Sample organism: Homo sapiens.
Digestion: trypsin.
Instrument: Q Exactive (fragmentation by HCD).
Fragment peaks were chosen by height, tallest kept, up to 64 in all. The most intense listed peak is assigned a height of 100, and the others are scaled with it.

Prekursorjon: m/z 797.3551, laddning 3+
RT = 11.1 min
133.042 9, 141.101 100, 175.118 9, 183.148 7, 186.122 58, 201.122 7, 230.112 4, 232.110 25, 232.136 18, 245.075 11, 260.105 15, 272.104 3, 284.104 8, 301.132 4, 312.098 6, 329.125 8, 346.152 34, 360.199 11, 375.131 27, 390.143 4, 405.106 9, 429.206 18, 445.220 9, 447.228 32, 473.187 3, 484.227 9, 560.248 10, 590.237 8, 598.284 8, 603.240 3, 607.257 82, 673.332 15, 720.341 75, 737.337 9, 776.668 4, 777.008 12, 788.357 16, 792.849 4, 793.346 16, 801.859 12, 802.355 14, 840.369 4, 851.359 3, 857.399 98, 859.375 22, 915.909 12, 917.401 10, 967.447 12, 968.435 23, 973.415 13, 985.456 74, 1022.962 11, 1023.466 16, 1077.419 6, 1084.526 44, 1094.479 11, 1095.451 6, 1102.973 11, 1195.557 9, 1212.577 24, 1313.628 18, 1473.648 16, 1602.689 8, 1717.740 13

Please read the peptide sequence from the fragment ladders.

The precursor appears at m/z 797.3551 with charge 3+; its neutral mass is 2389.043 Da.

y fragments, read from the C-terminus, starting with one water and one proton (19.018):
y1 175.118: +156.100 = R
y2 232.136: +57.018 = G
y3 360.199: +128.063 = Q
y4 447.228: +87.029 = S
y5 607.257: +160.029 = C(+57.02)
y6 720.341: +113.084 = L/I
y7 857.399: +137.058 = H
y8 985.456: +128.057 = Q
y9 1084.526: +99.070 = V
y10 1212.577: +128.051 = Q
y11 1313.628: +101.051 = T
y12 1473.648: +160.020 = C(+57.02)
y13 1602.689: +129.041 = E
From: last y ion; to: whole peptide (MH+); difference: 787.36 = an open gap

We read the b series from the N-terminus, starting from a proton (1.007):
b1 186.122: +185.115 = K with the terminal +57.02
b2 346.152: +160.030 = C(+57.02)
b3 445.220: +99.068 = V
b4 560.248: +115.028 = D
b5 673.332: +113.084 = L/I
b6 788.357: +115.025 = D
b7 917.401: +129.044 = E
b8 1077.419: +160.018 = C(+57.02)

Sequence matched: [Carbamidomethyl]-KC[Carbamidomethyl]VDIDEC[Carbamidomethyl]TQVQHLC[Carbamidomethyl]SQGR (theoretical mass 2389.057 Da). The ladders do not distinguish L from I.

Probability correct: 85%
Other contenders: K[Carbamidomethyl]C[Carbamidomethyl]VDIDEC[Carbamidomethyl]TQVQHLC[Carbamidomethyl]SQGR | 5%
Interpreted peaks for the first candidate:
133.042,immonium C(cam)
175.118,y1
186.122,b1
230.112,int TQ
232.110,int C[Carbamidomethyl]V-CO
232.136,y2
245.075,int DE
260.105,int C[Carbamidomethyl]V
329.125,b2-NH3
346.152,b2
360.199,y3
375.131,int C[Carbamidomethyl]VD
390.143,int C[Carbamidomethyl]TQ
405.106,int DEC[Carbamidomethyl]
429.206,y7++
445.220,b3
447.228,y4
473.187,int DIDE
484.227,y8-H2O++
560.248,b4
590.237,y5-NH3
598.284,y10-NH3++
607.257,y5
673.332,b5
720.341,y6
737.337,y12++
788.357,b6
792.849,y13-H2O++
793.346,y13-NH3++
801.859,y13++
802.355,y13++ M+1
840.369,y7-NH3
857.399,y7
859.375,y14++
915.909,y15++
917.401,b7
967.447,y8-H2O
968.435,y8-NH3
973.415,y16++
985.456,y8
1022.962,y17++
1023.466,y17++ M+1
1077.419,b8
1084.526,y9
1094.479,y18-NH3++
1102.973,y18++
1195.557,y10-NH3
1212.577,y10
1313.628,y11
1473.648,y12
1602.689,y13
1717.740,y14